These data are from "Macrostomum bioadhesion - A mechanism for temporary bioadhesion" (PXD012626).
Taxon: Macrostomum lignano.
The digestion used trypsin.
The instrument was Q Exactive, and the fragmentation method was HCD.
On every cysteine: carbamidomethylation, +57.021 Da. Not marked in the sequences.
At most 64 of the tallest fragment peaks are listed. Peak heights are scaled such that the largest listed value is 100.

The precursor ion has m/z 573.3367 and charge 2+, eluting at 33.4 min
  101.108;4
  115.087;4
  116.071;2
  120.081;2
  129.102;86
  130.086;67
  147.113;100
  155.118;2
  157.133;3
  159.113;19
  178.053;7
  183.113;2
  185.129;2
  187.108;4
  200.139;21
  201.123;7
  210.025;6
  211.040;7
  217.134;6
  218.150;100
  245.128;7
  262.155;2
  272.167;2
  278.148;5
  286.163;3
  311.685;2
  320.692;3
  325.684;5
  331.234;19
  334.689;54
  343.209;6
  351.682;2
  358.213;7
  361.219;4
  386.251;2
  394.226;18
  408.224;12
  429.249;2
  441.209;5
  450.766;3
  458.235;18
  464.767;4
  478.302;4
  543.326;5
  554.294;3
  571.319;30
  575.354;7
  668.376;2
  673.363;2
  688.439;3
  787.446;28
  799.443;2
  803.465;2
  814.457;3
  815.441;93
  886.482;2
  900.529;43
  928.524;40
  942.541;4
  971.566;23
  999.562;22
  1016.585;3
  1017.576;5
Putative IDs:
* SVRDLPFLAK: 99%
Formula: C53H88N14O14
Error: -1.4 ppm
Cleavages seen: 8 of 9
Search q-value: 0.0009
Residues the ladder does not order: S1-V2
Ion assignments:
- 147.113: y1
- 218.150: y2
- 331.234: y3
- 478.302: y4
- 575.354: y5
- 688.439: y6
- 803.465: y7
- 187.108: b2
- 343.209: b3
- 458.235: b4
- 571.319: b5
- 286.163: b5²⁺
- 668.376: b6
- 334.689: b6²⁺
- 815.441: b7
- 408.224: b7²⁺
- 928.524: b8
- 464.767: b8²⁺
- 999.562: b9
- 129.102: y1-H2O
- 130.086: y1-NH3
- 200.139: y2-H2O
- 201.123: y2-NH3
- 942.541: y8-NH3
- 441.209: b4-NH3
- 554.294: b5-NH3
- 325.684: b6-H2O²⁺
- 159.113: a2
- 543.326: a5
- 787.446: a7
- 900.529: a8
- 971.566: a9
- 157.133: int LA-CO
- 185.129: int LA
- 217.134: int PF-CO
- 245.128: int PF
- 358.213: int LPF
- 429.249: int PFLA
- 101.108: imm K
- 120.081: imm F